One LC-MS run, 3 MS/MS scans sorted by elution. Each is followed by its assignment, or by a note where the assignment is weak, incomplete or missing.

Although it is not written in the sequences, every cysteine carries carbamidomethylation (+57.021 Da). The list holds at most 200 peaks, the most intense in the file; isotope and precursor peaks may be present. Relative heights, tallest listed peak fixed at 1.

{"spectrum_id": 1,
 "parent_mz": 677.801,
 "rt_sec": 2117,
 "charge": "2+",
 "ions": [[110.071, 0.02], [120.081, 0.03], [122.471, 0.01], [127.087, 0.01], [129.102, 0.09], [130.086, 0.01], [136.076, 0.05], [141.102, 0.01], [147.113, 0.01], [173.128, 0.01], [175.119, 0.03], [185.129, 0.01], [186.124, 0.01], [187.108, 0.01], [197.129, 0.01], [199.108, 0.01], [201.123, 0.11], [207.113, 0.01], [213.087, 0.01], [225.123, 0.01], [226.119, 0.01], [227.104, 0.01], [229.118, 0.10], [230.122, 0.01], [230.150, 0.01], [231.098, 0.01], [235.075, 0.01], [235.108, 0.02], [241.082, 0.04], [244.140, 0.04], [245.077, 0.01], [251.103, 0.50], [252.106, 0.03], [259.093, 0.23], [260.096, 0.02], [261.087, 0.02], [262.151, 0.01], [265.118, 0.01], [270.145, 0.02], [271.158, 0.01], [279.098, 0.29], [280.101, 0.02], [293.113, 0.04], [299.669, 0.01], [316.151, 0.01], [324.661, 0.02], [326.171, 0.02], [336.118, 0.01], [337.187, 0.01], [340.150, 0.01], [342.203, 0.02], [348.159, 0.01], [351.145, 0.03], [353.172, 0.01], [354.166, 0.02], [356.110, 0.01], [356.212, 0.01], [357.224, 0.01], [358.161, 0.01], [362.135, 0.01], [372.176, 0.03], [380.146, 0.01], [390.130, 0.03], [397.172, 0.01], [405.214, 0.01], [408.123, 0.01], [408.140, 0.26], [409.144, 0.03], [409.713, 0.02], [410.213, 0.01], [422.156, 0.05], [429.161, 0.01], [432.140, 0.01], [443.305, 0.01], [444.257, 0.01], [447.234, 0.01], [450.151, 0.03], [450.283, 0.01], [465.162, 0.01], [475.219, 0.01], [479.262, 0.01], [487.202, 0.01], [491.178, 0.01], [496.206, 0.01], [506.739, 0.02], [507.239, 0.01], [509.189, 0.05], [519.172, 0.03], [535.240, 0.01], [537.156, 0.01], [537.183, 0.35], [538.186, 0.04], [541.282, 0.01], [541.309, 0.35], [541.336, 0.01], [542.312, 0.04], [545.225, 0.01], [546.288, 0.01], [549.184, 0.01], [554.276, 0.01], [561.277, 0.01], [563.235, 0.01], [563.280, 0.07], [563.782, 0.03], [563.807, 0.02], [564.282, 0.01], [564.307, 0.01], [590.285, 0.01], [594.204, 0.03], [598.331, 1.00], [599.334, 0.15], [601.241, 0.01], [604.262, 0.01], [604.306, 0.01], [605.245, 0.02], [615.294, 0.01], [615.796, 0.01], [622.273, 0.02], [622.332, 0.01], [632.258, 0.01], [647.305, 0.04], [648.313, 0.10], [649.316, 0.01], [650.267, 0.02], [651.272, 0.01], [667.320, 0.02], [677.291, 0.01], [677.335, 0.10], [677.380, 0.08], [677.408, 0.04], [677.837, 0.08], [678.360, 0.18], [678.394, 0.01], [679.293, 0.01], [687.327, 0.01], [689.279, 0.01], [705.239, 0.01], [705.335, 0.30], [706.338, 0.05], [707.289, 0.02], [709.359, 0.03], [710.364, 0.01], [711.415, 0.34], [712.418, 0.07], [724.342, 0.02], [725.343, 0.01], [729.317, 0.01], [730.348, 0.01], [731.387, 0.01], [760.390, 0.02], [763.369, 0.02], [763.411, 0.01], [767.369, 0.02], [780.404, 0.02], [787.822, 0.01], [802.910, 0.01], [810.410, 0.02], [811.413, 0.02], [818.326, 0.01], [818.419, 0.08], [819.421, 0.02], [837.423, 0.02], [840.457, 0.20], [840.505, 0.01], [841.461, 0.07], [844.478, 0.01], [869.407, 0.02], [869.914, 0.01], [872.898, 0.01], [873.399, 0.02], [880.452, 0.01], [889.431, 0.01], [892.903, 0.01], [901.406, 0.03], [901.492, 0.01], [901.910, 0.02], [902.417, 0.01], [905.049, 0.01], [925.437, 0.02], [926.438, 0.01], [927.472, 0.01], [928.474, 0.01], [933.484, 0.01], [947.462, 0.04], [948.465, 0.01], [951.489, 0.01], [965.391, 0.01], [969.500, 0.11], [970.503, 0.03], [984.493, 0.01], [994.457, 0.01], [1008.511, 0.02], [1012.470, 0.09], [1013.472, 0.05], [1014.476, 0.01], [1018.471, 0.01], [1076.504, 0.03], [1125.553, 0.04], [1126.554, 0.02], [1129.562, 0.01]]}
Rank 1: DYEEIGP[Oxidation]SICR
Est. probability: 70%
Other possibilities: other, 30%
Peaks accounted for: 136.076 [imm(Y)]; 175.119 [y1]; 251.103 [a2]; 252.106 [a2 iso1]; 261.087 [b2-H2O]; 279.098 [b2]; 280.101 [b2 iso1]; 316.151 [y5-NH3 2+]; 324.661 [y5 2+]; 353.172 [y6 2+]; 354.166 [internal EEI-H2O]; 372.176 [internal EEI]; 380.146 [a3]; 390.130 [b3-H2O]; 408.140 [b3]; 409.144 [b3 iso1]; 409.713 [y7 2+]; 410.213 [y7 2+ iso1]; 422.156 [internal YEE]; 509.189 [a4]; 519.172 [b4-H2O]; 535.240 [internal YEEI]; 537.183 [b4]; 538.186 [b4 iso1]; 622.273 [a5]; 632.258 [b5-H2O]; 648.313 [y5]; 649.316 [y5 iso1]; 650.267 [b5]; 651.272 [b5 iso1]; 679.293 [a6]; 687.327 [y6-H2O]; 689.279 [b6-H2O]; 705.335 [y6]; 706.338 [y6 iso1]; 707.289 [b6]; 818.419 [y7]; 819.421 [y7 iso1]; 947.462 [y8]; 948.465 [y8 iso1]; 1076.504 [y9]

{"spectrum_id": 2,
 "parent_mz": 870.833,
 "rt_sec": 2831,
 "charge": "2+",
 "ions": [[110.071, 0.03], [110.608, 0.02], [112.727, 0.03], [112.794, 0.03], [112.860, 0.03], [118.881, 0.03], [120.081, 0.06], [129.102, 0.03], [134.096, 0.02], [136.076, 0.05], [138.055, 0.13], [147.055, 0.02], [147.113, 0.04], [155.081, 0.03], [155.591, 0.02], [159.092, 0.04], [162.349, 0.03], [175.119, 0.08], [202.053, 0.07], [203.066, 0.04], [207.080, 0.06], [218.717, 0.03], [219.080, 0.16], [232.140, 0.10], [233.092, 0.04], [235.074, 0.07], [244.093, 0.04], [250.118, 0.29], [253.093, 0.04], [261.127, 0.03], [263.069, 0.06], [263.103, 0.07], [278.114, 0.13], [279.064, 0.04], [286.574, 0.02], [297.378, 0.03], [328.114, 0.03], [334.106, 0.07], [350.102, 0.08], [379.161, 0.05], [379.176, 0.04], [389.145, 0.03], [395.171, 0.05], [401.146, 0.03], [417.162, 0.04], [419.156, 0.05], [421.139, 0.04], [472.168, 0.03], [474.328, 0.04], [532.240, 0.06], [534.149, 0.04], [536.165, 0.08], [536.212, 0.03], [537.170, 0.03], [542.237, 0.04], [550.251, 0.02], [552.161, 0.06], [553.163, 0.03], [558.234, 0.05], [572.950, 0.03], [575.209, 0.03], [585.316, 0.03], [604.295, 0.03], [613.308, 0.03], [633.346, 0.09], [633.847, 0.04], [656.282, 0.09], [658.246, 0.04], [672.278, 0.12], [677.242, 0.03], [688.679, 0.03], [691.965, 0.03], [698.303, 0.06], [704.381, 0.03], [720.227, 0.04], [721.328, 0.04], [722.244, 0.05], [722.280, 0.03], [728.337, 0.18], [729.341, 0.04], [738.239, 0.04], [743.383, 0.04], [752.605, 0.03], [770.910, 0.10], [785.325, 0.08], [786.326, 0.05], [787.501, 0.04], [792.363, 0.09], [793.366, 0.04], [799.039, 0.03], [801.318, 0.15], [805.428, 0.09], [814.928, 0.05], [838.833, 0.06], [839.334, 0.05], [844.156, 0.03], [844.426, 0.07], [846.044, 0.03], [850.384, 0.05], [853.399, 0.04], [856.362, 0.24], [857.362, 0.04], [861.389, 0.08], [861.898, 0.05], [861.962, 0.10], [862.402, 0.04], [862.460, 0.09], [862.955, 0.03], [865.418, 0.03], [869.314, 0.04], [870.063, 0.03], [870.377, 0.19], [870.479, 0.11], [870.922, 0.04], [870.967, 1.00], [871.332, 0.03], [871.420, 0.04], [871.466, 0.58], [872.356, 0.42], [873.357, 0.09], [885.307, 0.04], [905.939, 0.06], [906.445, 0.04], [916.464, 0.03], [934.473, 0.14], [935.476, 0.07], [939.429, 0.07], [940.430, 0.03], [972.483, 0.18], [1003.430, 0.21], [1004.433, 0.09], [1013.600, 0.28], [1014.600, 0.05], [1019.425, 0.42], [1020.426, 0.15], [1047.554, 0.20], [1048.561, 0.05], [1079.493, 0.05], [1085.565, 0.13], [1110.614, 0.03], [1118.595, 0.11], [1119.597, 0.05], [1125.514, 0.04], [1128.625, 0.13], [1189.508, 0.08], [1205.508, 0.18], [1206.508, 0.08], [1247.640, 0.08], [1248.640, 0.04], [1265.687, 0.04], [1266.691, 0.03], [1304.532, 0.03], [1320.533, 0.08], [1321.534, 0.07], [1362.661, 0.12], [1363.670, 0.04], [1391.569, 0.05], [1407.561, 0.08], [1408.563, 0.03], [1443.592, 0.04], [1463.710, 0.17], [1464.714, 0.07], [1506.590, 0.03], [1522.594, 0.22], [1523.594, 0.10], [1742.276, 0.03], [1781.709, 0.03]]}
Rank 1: AM[Dioxidation]DSDWFAENYM[Oxidation]GR
Est. probability: 85%
Other possibilities: other, 15%
Elemental formula: C73H101N19O27S2
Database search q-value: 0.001
Peaks accounted for: 120.081 [imm(F)]; 136.076 [imm(Y)]; 159.092 [imm(W)]; 175.119 [y1]; 207.080 [a2]; 232.140 [y2]; 235.074 [b2]; 350.102 [b3]; 379.176 [y3]; 389.145 [internal SDW]; 534.149 [b5-H2O]; 536.212 [internal SDWF]; 542.237 [y4]; 552.161 [b5]; 553.163 [b5 iso1]; 656.282 [y5]; 720.227 [b6-H2O]; 721.328 [y6-CH4SO]; 738.239 [b6]; 785.325 [y6]; 786.326 [y6 iso1]; 792.363 [y7-CH4SO]; 793.366 [y7-CH4SO iso1]; 838.833 [precursor-CH4SO 2+]; 839.334 [precursor-CH4SO 2+ iso1]; 856.362 [y7]; 857.362 [y7 iso1]; 885.307 [b7]; 939.429 [y8-CH4SO]; 940.430 [y8-CH4SO iso1]; 1003.430 [y8]; 1004.433 [y8 iso1]; 1125.514 [y9-CH4SO]; 1189.508 [y9]; 1304.532 [y10]; 1391.569 [y11]; 1506.590 [y12]

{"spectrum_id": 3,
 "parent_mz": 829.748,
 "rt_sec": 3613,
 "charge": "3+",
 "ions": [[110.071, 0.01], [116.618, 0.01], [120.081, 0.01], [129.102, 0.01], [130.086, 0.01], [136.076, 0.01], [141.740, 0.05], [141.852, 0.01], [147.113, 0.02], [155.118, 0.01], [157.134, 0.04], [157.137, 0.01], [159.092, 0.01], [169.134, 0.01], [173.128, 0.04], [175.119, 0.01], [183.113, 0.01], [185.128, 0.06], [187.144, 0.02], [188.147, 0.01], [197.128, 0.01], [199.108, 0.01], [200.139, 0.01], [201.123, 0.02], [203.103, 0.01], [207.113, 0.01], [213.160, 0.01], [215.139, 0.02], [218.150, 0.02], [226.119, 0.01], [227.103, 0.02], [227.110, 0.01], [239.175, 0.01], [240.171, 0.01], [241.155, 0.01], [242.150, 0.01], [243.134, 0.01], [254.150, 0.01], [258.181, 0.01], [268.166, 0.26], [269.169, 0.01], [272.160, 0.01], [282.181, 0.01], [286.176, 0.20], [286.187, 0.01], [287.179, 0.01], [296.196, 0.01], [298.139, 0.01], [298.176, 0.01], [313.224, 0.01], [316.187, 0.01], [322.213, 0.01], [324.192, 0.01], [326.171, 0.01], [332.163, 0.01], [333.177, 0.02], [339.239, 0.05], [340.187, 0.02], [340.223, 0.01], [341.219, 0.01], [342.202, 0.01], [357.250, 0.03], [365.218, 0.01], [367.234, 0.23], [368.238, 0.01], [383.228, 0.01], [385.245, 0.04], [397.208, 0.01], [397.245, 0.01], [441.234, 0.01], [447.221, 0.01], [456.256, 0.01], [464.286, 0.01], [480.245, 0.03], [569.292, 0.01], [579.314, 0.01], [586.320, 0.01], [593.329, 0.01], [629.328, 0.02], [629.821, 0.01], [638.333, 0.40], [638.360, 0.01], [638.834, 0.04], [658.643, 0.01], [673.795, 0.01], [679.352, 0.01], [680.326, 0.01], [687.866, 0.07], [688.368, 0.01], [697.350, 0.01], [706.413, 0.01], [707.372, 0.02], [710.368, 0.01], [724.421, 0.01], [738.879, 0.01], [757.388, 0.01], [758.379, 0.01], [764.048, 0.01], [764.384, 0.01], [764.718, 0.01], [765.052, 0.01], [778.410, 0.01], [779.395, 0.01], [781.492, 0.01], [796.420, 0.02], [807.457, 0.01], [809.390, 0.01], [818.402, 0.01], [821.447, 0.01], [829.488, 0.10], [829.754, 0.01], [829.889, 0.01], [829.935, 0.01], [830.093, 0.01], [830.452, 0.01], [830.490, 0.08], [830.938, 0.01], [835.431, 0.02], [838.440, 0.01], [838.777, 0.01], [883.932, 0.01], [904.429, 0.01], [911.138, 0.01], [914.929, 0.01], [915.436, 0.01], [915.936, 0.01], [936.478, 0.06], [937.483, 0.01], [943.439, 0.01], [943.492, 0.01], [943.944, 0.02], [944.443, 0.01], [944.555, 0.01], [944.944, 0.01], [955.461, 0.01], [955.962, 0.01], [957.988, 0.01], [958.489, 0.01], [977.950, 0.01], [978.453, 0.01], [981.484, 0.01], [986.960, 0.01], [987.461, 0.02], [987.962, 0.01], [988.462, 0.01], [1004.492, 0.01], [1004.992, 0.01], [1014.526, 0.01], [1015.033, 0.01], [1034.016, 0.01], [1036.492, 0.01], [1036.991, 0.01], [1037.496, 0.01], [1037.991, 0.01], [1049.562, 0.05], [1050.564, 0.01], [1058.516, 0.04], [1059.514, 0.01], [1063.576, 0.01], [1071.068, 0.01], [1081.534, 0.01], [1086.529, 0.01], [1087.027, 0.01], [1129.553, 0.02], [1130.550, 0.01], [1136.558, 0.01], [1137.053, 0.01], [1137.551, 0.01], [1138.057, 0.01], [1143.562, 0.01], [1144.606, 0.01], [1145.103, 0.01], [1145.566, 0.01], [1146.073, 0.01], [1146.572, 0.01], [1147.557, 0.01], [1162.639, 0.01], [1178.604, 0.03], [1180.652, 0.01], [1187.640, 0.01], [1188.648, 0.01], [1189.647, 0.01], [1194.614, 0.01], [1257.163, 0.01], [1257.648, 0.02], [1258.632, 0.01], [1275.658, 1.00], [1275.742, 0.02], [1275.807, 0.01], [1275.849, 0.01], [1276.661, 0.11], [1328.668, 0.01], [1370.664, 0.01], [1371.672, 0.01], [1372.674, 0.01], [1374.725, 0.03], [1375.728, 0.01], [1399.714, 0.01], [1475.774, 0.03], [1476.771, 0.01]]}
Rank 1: TLTVVSGPDM[Oxidation]VDLTFHNFVSYK via the M+1 peak
Est. probability: 35%
Other possibilities: other, 65%
Peaks accounted for: 110.071 [imm(H)]; 120.081 [imm(F)]; 129.102 [y1-H2O]; 130.086 [y1-NH3]; 136.076 [imm(Y)]; 147.113 [y1]; 187.144 [a2]; 188.147 [a2 iso1]; 197.128 [b2-H2O]; 199.108 [y3 2+]; 215.139 [b2]; 298.176 [b3-H2O]; 316.187 [b3]; 397.208 [y3]; 397.245 [b4-H2O]; 757.388 [y6]; 914.929 [y15 2+]; 915.436 [y15 2+ iso1]; 915.936 [y15 2+ iso2]; 943.439 [y16 2+]; 943.944 [y16 2+ iso1]; 944.443 [y16 2+ iso2]; 944.944 [y16 2+ iso3]; 977.950 [y17-H2O 2+]; 978.453 [y17-H2O 2+ iso1]; 986.960 [y17 2+]; 987.461 [b18-NH3 2+]; 987.962 [b18-NH3 2+ iso1]; 988.462 [b18-NH3 2+ iso2]; 1004.492 [y18-CH4SO 2+]; 1004.992 [y18-CH4SO 2+ iso1]; 1036.492 [y18 2+]; 1036.991 [b19-NH3 2+]; 1037.496 [b19-NH3 2+ iso1]; 1037.991 [b19-NH3 2+ iso2]; 1136.558 [y20 2+]; 1137.053 [y20 2+ iso1]; 1137.551 [y20 2+ iso2]; 1138.057 [y20 2+ iso3]; 1370.664 [y11]; 1371.672 [y11 iso1]; 1372.674 [y11 iso2]

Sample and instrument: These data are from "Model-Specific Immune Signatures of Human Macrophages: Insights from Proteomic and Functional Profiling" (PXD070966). The sample comes from Homo sapiens. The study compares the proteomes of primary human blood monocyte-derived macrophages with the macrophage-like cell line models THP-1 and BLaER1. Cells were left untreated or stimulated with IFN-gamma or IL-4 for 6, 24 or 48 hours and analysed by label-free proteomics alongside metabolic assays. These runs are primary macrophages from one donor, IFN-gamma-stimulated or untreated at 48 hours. Experimental condition: material: PBMC-derived macrophages; treatment: IFN-gamma; dose: 10 ng/mL; time: 48 h; medium: RPMI-1640 with 5% human serum and M-CSF. Cleavage enzyme: trypsin. These are HCD spectra acquired on Orbitrap Exploris 480.